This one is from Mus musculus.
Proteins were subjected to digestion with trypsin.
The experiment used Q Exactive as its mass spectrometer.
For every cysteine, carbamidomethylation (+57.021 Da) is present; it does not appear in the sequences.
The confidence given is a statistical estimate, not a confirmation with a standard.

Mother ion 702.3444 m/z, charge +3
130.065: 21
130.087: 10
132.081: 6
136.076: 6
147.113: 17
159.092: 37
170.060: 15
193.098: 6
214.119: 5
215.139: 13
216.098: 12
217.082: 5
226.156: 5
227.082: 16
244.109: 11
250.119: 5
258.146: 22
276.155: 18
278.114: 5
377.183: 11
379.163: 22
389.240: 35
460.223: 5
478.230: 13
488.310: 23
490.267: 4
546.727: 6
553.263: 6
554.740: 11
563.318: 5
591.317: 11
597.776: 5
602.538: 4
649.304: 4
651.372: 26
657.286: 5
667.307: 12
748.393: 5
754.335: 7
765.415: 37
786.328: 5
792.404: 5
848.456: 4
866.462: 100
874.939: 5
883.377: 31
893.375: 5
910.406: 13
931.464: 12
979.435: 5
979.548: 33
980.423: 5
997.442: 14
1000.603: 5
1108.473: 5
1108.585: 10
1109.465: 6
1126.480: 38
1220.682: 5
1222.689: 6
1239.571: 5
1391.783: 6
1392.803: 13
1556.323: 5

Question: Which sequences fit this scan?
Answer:
- WGPPKDDGGSEITNYVLEK - 99%

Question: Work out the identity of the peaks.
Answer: y1+ = 147.113; y2+ = 276.155; y3+ = 389.240; y4+ = 488.310; y5+ = 651.372; y6+ = 765.415; y7+ = 866.462; y8+ = 979.548; y9+ = 1108.585; y17++ = 931.464; b2+ = 244.109; b9+ = 910.406; b10+ = 997.442; b11+ = 1126.480; b12+ = 1239.571; y1-NH3+ = 130.087; y2-H2O+ = 258.146; y6-NH3+ = 748.393; y7-H2O+ = 848.456; b9-NH3+ = 893.375; b10-H2O+ = 979.435; b11-H2O+ = 1108.473; b11-NH3+ = 1109.465; b11-H2O++ = 554.740; int(IT) = 215.139; int(TN) = 216.098; int(SE) = 217.082; int(PK) = 226.156; int(NY-CO) = 250.119; int(NY) = 278.114; int(NYV) = 377.183; int(TNY) = 379.163; int(TNYV) = 478.230; int(NYVL) = 490.267; int(PPKDD) = 553.263; immonium Y = 136.076; immonium W = 159.092

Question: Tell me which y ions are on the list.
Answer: y1, y2, y3, y4, y5, y6, y7, y8, y9 and y17.

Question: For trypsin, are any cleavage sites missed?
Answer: Cleavage did not occur after K5; the total is 1.

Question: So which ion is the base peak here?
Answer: You are looking at y7+ at m/z 866.462, which corresponds to the last 7 residues (TNYVLEK), charge 1+.

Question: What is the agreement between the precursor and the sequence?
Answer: The mass error is 0.0 ppm, as the calculated m/z is 702.3444.